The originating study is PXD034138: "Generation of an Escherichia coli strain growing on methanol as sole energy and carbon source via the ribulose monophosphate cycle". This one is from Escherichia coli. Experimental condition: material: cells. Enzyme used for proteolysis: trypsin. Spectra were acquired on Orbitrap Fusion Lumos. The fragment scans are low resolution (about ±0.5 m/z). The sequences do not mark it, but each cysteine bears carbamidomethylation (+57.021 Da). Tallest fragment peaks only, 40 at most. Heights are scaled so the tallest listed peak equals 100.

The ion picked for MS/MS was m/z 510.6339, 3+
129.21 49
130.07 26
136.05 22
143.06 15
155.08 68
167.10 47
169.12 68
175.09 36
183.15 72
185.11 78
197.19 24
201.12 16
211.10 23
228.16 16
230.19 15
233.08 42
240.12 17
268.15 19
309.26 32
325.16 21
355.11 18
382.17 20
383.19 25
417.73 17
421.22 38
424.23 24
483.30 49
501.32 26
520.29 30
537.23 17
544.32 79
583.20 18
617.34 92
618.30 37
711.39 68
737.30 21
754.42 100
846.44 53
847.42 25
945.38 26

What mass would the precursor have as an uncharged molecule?
Multiplying (m/z − 1.00728) by 3 gives a neutral mass of 1528.880 Da.

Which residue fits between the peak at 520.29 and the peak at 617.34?
Delta = 97.05; match: proline (P) (residue mass 97.05).

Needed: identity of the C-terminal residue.
Arginine, i.e. R.

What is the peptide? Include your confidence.
EMPVKVTKPVFVR [confident, 99%]

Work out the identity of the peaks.
y1 at 175.09 | y3^2+ at 211.10 | a2 at 233.08 | y5^2+ at 309.26 | y3 at 421.22 | y7^2+ or y11^3+ at 424.23 | y4 at 520.29 | y9^2+ at 537.23 | y5 at 617.34 | y5 13C at 618.30 | y7 at 846.44 | y7 13C at 847.42

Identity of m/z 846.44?
It is y7 at m/z 846.44: the last 7 residues (TKPVFVR), charge 1+.